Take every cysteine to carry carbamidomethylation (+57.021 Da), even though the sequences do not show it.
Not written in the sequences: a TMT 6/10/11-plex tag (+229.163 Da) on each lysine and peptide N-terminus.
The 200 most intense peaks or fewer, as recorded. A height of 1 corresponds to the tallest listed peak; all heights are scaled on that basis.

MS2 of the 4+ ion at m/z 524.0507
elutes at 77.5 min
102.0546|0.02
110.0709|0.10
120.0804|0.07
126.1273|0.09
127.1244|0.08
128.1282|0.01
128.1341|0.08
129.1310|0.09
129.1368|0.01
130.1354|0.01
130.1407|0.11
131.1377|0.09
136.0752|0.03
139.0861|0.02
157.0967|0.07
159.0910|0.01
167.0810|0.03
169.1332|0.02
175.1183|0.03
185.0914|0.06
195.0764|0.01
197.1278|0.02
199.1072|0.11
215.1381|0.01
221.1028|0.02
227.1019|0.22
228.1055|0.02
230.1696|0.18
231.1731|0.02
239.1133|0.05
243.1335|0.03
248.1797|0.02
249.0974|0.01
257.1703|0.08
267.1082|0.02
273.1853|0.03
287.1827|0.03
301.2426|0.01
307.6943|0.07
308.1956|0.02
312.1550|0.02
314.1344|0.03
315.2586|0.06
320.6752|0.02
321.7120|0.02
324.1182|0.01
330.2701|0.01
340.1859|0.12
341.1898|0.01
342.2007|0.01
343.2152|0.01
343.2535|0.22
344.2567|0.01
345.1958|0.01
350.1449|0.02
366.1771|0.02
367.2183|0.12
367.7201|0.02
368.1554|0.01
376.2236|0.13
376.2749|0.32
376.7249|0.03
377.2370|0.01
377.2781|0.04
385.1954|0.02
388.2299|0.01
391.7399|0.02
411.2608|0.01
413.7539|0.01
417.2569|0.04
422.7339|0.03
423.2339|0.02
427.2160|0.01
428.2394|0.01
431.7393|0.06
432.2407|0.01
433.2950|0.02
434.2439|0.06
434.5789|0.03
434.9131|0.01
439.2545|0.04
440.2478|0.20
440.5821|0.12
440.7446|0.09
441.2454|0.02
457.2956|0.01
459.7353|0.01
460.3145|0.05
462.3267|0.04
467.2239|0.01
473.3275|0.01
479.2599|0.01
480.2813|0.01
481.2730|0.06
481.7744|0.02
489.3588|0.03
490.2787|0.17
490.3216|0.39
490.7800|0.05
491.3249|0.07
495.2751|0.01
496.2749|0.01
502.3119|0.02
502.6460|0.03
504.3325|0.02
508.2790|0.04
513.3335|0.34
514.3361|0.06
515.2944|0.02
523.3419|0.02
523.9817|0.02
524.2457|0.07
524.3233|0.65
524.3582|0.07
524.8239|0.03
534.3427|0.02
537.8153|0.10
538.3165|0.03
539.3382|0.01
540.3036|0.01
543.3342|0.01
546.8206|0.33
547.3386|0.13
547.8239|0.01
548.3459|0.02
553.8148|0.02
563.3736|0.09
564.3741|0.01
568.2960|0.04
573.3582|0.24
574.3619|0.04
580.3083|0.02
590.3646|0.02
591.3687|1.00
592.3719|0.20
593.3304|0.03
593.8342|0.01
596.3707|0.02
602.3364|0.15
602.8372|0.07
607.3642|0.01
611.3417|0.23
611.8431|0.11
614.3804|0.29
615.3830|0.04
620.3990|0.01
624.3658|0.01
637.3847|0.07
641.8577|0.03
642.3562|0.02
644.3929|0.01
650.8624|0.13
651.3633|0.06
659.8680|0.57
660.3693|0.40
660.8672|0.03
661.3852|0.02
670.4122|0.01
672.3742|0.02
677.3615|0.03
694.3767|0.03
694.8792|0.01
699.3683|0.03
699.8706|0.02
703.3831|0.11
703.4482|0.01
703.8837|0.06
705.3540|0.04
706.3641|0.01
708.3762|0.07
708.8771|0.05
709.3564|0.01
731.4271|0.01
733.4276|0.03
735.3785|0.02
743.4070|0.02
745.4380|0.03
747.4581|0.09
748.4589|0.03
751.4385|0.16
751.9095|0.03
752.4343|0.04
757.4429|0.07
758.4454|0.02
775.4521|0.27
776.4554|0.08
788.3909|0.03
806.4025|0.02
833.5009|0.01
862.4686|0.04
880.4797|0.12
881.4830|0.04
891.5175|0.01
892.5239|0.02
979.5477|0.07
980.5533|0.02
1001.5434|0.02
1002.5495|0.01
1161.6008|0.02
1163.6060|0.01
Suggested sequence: LFTPSPEIVEHTHK
Certainty: 99%
Precursor error: +0.7 ppm
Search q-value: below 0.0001
Protein: polyribonucleotide nucleotidyltransferase (PNPT1, A0ABI7VQZ0)
Protein positions: 260-273
Neutral mass: 2092.174 Da
Stretches of unproven order: none
Fragment ions:
  376.2749 y1 +K
  513.3335 y2 +H
  257.1703 y2++
  614.3804 y3 +T
  307.6943 y3++
  751.4385 y4 +H
  376.2236 y4++
  880.4797 y5 +E
  979.5477 y6 +V
  490.2787 y6++
  546.8206 y7++ +I
  611.3417 y8++ +E
  659.8680 y9++ +P
  440.2478 y9+++
  703.3831 y10++ +S
  751.9095 y11++ +P
  343.2535 b1 +L
  490.3216 b2 +F
  591.3687 b3 +T
  775.4521 b5 +PS
  1001.5434 b7 +PE
  596.3707 y3-H2O
  733.4276 y4-H2O
  367.2183 y4-H2O++
  862.4686 y5-H2O
  431.7393 y5-H2O++
  481.2730 y6-H2O++
  537.8153 y7-H2O++
  602.3364 y8-H2O++
  650.8624 y9-H2O++
  694.3767 y10-H2O++
  573.3582 b3-H2O
  670.4122 b4-H2O
  757.4429 b5-H2O
  315.2586 a1
  462.3267 a2
  563.3736 a3
  747.4581 a5
  157.0967 PS-CO internal
  167.0810 PS-H2O internal
  185.0914 PS internal
  199.1072 TP internal
  215.1381 EI-CO internal
  221.1028 HT-H2O internal
  227.1019 PE internal
  239.1133 HT internal
  243.1335 EI internal
  249.0974 EH-H2O internal
  267.1082 EH internal
  314.1344 SPE internal
  340.1859 PEI internal
  342.2007 EIV internal
  350.1449 EHT-H2O internal
  366.1771 VEH internal
  368.1554 EHT internal
  427.2160 SPEI internal
  439.2545 PEIV internal
  467.2239 VEHT internal
  479.2599 IVEH internal
  568.2960 PEIVE internal
  705.3540 PEIVEH internal
  102.0546 immonium E
  110.0709 immonium H
  120.0804 immonium F
  230.1696 whole tag
  126.1273 reporter ion
  127.1244 reporter ion
  128.1282 reporter ion
  128.1341 reporter ion
  129.1310 reporter ion
  129.1368 reporter ion
  130.1354 reporter ion
  130.1407 reporter ion
  131.1377 reporter ion
  228.1055 PE internal isotope
  231.1731 whole tag isotope
  308.1956 y3++ isotope
  341.1898 PEI internal isotope
  344.2567 b1 isotope
  367.7201 y4-H2O++ isotope
  376.7249 y4++ isotope
  377.2781 y1 isotope
  432.2407 y5-H2O++ isotope
  440.5821 y9+++ isotope
  481.7744 y6-H2O++ isotope
  490.7800 y6++ isotope
  491.3249 b2 isotope
  514.3361 y2 isotope
  538.3165 y7-H2O++ isotope
  564.3741 a3 isotope
  574.3619 b3-H2O isotope
  592.3719 b3 isotope
  602.8372 y8-H2O++ isotope
  611.8431 y8++ isotope
  615.3830 y3 isotope
  651.3633 y9-H2O++ isotope
  660.3693 y9++ isotope
  660.8672 y9++ 2nd isotope
  694.8792 y10-H2O++ isotope
  703.8837 y10++ isotope
  748.4589 a5 isotope
  758.4454 b5-H2O isotope
  776.4554 b5 isotope
  881.4830 y5 isotope
  980.5533 y6 isotope
  1002.5495 b7 isotope

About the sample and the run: The sample analysed here came from Felis catus. Sample conditions: material: kidney cortex. Proteolysis was carried out with trypsin. Instrument for these spectra: Orbitrap Fusion Lumos.